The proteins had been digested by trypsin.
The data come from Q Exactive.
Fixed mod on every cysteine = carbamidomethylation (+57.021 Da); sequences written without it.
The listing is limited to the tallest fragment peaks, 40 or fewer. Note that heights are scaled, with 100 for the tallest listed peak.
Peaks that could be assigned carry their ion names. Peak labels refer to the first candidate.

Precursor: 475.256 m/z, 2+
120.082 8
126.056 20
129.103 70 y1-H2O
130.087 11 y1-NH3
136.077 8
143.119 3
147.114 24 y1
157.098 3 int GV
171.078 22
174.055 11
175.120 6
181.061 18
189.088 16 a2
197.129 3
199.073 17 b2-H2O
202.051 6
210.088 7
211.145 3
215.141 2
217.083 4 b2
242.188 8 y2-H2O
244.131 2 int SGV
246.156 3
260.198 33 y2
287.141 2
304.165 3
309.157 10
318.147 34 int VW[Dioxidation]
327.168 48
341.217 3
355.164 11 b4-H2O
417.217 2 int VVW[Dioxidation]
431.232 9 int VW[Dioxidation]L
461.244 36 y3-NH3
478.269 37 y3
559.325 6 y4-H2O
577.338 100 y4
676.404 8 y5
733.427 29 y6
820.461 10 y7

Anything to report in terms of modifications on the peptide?
Yes, the peptide is modified: dioxidation on W6.

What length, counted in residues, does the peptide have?
Its length is 8 residues.

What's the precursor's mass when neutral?
First m/z − 1.00728, then × 2: 948.497 Da.

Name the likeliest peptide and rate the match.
{"ESGVVW[Dioxidation]LK": 0.90}

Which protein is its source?
(thale cress) hypothetical protein (AT9943_LOCUS759, A0A5S9TFP6), residues 52 to 59; the same sequence is also encoded elsewhere (other genes: 2).

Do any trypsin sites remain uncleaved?
None were missed.